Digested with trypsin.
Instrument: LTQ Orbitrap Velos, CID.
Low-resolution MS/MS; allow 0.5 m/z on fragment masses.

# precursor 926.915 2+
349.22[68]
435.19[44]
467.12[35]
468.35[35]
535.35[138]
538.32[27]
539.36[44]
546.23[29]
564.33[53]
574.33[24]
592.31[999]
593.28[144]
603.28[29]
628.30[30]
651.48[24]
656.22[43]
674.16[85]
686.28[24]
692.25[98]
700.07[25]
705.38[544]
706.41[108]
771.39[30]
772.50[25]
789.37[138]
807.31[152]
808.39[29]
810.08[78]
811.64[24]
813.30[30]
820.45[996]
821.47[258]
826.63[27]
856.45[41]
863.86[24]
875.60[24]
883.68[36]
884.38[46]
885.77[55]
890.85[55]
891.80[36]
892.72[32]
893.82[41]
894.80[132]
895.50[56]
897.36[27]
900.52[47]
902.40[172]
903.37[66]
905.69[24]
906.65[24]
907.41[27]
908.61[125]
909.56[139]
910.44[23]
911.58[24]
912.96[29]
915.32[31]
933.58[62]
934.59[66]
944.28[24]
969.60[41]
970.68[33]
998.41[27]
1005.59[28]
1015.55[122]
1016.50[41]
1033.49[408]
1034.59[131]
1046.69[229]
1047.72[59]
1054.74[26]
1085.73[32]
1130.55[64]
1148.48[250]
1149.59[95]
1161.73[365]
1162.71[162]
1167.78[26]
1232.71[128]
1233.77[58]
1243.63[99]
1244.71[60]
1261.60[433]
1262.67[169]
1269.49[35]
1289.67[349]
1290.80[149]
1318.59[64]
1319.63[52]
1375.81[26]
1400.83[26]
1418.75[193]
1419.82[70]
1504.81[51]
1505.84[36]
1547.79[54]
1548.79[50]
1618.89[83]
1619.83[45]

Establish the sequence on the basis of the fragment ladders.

Converting the precursor at m/z 926.915 (2+) to neutral mass gives 1851.815 Da.

From a start of water plus a proton (19.018), the y ions read from the C-terminal end:
y(n) 349.22: +330.20 = an open gap
y(n) 535.35: +186.13 = a gap, perhaps W, or A + D, or E + G, or S + V
y(n) 592.31: +56.96 = G
y(n) 705.38: +113.07 = L/I
y(n) 820.45: +115.07 = D
y(n) 933.58: +113.13 = L/I
y(n) 1046.69: +113.11 = L/I
y(n) 1161.73: +115.04 = D
y(n) 1232.71: +70.98 = A
y(n) 1289.67: +56.96 = G
y(n) 1418.75: +129.08 = E
y(n) 1547.79: +129.04 = E
y(n) 1618.89: +71.10 = A
Intact peptide (MH+) less the final y ion: 233.93 = an open gap

b ladder (N-terminus first), start = proton (1.007):
b(n) 435.19: +434.18 = an open gap
b(n) 564.33: +129.14 = E
b(n) 692.25: +127.92 = a gap, perhaps K/Q, or A + G
b(n) 807.31: +115.06 = D
b(n) 1033.49: +226.18 = a gap, perhaps E + P, or L/I + L/I
b(n) 1148.48: +114.99 = D
b(n) 1261.60: +113.12 = L/I
b(n) 1318.59: +56.99 = G
b(n) 1504.81: +186.22 = a gap, perhaps W, or A + D, or E + G, or S + V
Last b ion to whole peptide (MH+, less water): 330.00 = an open gap

These steps get as far as (233.93 Da)AEEGADLLDLG(186.22 Da)(330.20 Da), leaving the gaps open. L = Leu or Ile.

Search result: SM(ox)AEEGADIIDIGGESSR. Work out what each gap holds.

SM(ox) weighs 234.067, for the gap of 233.93.
GE weighs 186.064, for the gap of 186.22.
SSR weighs 330.165, for the gap of 330.20.
Total: 1851.816 Da calculated, 1851.815 Da from the precursor.

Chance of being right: 0.99
Marked peaks: y(3) 349.22; y(5) 535.35; y(6) 592.31; y(7) 705.38; y(8) 820.45; y(9) 933.58; y(10) 1046.69; y(11) 1161.73; y(12) 1232.71; y(13) 1289.67; y(14) 1418.75; y(15) 1547.79; y(16) 1618.89; b(4) 435.19; b(5) 564.33; b(7) 692.25; b(8) 807.31; b(10) 1033.49; b(11) 1148.48; b(12) 1261.60; b(13) 1318.59; b(15) 1504.81; y(6)-H2O 574.33; b(5)-H2O 546.23; b(6)-H2O 603.28; b(7)-H2O 674.16; b(8)-H2O 789.37; b(9)-H2O 902.40; b(10)-H2O 1015.55; b(11)-H2O 1130.55; b(12)-H2O 1243.63; y(7) M+1 706.41; b(8) M+1 808.39; y(8) M+1 821.47; b(9)-H2O M+1 903.37; b(10)-H2O M+1 1016.50; b(10) M+1 1034.59; y(10) M+1 1047.72; b(11) M+1 1149.59; y(11) M+1 1162.71; y(12) M+1 1233.77; b(12)-H2O M+1 1244.71; b(12) M+1 1262.67; y(13) M+1 1290.80; b(13) M+1 1319.63; y(14) M+1 1419.82; b(15) M+1 1505.84; y(15) M+1 1548.79; y(16) M+1 1619.83